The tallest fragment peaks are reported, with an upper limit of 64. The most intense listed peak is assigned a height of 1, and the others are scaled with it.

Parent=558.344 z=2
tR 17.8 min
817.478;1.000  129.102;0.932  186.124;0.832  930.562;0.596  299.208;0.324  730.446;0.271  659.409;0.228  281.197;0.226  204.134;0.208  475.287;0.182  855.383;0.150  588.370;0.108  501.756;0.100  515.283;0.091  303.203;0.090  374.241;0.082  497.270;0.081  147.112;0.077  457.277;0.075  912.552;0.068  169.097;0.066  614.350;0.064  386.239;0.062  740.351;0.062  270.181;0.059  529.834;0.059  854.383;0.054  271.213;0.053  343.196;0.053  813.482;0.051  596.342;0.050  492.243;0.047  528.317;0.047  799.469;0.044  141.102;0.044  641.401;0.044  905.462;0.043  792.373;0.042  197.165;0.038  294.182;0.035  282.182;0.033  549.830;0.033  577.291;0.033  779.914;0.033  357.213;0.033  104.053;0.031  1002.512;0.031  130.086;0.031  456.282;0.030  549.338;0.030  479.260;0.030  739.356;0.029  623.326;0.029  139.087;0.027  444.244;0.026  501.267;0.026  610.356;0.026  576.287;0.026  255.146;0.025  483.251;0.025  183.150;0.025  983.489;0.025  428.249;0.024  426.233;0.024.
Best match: GKISAAITAVGK
Assignment confidence: very high, 99%
Elemental formula: C49H90N14O15; Cleavages seen: 11 of 11; Organism: Cellulophaga lytica
Fragment matches: 817.478 y9, 129.102 y1-H2O, 186.124 b2, 930.562 y10, 299.208 b3, 730.446 y8, 659.409 y7, 281.197 b3-H2O, 204.134 y2, 475.287 y5, 588.370 y6, 303.203 y3, 374.241 y4, 147.112 y1, 457.277 b5, 912.552 b10, 169.097 b2-NH3, 386.239 b4, 529.834 y11^2+, 271.213 a3, 343.196 internal-ISAA, 813.482 b9, 528.317 b6, 799.469 y9-H2O, 641.401 b7, 282.182 b3-NH3, 549.830 parent-NH3^2+, 357.213 y4-NH3, 130.086 y1-NH3, 549.338 parent-H2O^2+

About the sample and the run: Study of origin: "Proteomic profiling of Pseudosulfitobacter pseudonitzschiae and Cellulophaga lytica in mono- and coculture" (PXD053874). Species listed for the study: Cellulophaga lytica and Pseudosulfitobacter pseudonitzschiae. Sample details: material: cells from agar colonies; medium: RMAR agar (1.2% agar). For digestion, trypsin was used. These are HCD spectra acquired on Orbitrap Exploris 480.